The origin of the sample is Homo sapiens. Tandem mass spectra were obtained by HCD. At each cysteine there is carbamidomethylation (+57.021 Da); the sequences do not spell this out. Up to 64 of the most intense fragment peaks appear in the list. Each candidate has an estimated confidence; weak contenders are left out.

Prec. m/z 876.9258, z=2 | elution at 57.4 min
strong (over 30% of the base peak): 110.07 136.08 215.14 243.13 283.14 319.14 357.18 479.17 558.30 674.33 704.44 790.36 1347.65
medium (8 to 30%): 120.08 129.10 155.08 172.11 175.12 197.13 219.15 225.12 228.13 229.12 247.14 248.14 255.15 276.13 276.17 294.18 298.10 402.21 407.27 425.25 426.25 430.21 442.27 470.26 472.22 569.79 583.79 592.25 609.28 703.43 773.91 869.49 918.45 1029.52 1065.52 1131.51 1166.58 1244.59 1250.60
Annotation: [(319.14, "y2"), (479.17, "y3"), (592.25, "y4"), (790.36, "y6"), (918.45, "y7"), (1065.52, "y8"), (1250.60, "y10"), (1347.65, "y11"), (674.33, "y11++"), (243.13, "b2"), (225.12, "b2-H2O"), (215.14, "a2"), (155.08, "PG internal"), (248.14, "QF-CO internal"), (276.13, "QF internal"), (276.17, "FK internal"), (283.14, "PGQ internal"), (298.10, "CH internal"), (430.21, "PGQF internal"), (472.22, "PTIC internal"), (558.30, "PGQFK internal"), (609.28, "PTICH internal"), (110.07, "immonium H"), (120.08, "immonium F"), (136.08, "immonium Y")]
Peptide call: ELYPGQFKPTICHY (99%)
Formula: C82H117N19O22S; Error: +1.7 ppm; Intensity explained: 67%; Bond coverage: 9 of 13; Residues whose order the peaks leave open: E1-L2, G5-Q6, P9-T10, H13-Y14